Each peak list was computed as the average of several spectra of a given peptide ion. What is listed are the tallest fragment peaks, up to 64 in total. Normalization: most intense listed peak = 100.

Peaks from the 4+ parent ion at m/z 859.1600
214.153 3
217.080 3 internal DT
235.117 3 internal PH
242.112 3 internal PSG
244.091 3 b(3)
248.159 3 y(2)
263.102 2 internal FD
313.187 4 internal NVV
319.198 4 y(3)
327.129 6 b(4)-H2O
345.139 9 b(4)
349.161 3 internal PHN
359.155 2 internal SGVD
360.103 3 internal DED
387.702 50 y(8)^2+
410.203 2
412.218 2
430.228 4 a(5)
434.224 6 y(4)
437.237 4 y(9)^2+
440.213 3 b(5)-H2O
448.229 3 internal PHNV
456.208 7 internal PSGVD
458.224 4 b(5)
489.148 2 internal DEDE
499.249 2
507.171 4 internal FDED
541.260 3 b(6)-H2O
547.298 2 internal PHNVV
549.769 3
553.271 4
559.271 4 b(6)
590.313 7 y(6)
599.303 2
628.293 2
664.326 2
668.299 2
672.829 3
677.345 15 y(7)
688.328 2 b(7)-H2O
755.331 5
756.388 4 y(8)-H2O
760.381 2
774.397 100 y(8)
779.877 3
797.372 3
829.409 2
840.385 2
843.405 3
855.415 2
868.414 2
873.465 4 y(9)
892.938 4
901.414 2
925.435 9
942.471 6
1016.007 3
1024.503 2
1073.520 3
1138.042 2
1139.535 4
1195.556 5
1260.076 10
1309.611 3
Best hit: AGDTITFK[+42.0106]NNAGFPHNVVFDEDEVPSGVDATK (confidence 0.90)
Molecular formula: C151H225N39O53 | Intensity explained: 72% | Cleavages seen: 11 of 31 | Order taken from the database: A1-D3, F7-E23, G27-V28, T31-K32

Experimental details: The sample was sourced from Zea mays. The method of fragmentation was CID.